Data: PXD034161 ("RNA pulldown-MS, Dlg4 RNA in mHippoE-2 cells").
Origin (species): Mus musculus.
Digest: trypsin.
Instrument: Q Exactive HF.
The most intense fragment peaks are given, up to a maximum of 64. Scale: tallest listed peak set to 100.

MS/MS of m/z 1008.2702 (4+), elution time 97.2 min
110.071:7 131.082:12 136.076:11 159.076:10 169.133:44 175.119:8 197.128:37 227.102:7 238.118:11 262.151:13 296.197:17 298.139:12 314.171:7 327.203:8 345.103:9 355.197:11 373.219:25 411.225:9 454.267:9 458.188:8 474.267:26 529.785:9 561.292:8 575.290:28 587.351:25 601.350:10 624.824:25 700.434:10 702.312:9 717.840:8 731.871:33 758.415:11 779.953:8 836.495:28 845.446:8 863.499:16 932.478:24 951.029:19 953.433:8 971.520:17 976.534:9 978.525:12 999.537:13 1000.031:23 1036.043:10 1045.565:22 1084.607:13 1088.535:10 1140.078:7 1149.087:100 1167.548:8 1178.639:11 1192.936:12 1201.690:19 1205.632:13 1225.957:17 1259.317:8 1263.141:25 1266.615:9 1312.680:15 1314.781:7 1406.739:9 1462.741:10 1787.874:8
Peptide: GTPVVTIVHDC[Carbamidomethyl]QVVDIPEALVEDHDLTVDYILTPTR
Estimated confidence: secure, 99%
Modified residues: carbamidomethylation on C11 | Molecular formula: C178H285N45O59S | Error: +2.8 ppm | Bond coverage: 17 of 35 | Organism: Mus musculus | Order taken from the database: G1-T2, P3-V4, T6-V8, H9-V14, P17-E18, A19-V21, E22-L26, T27-V28, P34-T35
Marked peaks:
110.071	imm. H
131.082	a2
136.076	imm. Y
159.076	b2
169.133	int. PV-CO
175.119	y1
197.128	int. PV
227.102	int. PE
238.118	b3-H2O
296.197	int. PVV
298.139	int. PEA
314.171	int. VVD
327.203	a4
355.197	b4
373.219	y3
411.225	int. IPEA
454.267	b5
474.267	y4
587.351	y5
700.434	y6
863.499	y7
978.525	y8
1036.043	y18^2
1088.535	y28^3
1140.078	y20-H2O^2
1149.087	y20^2
1178.639	y10
1192.936	y31^3
1205.632	y21^2
1225.957	y32^3
1263.141	y22^2
1787.874	y15